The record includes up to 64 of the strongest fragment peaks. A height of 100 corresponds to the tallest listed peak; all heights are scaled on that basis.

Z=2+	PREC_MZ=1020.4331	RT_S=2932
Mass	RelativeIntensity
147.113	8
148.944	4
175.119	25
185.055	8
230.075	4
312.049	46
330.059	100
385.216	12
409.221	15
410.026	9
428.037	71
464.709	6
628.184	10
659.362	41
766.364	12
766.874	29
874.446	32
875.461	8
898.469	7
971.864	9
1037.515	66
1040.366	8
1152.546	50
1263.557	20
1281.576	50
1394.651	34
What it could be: {"GGGDDDEIEDYSQHLAYR": "90%"}
Mass error: +0.6 ppm
Intensity explained: 51%
Bond coverage: 8 of 17
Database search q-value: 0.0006
Residues the ladder does not order: G1-E7, S12-Q13, H14-L15, A16-Y17
Annotation: 1037.515 is y8+ | 1152.546 is y9+ | 1281.576 is y10+ | 659.362 is y5+ | 1394.651 is y11+ | 874.446 is y7+ | 175.119 is y1+ | 1263.557 is y10-H2O+ | 409.221 is y3+ | 628.184 is b7-H2O+ | 230.075 is internal GGD

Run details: Runs appear to be phosphoproteomic analyses (HAMMOC phosphopeptide enrichment) of Klebsiella pneumoniae and a magA-related sample. Digestion: trypsin.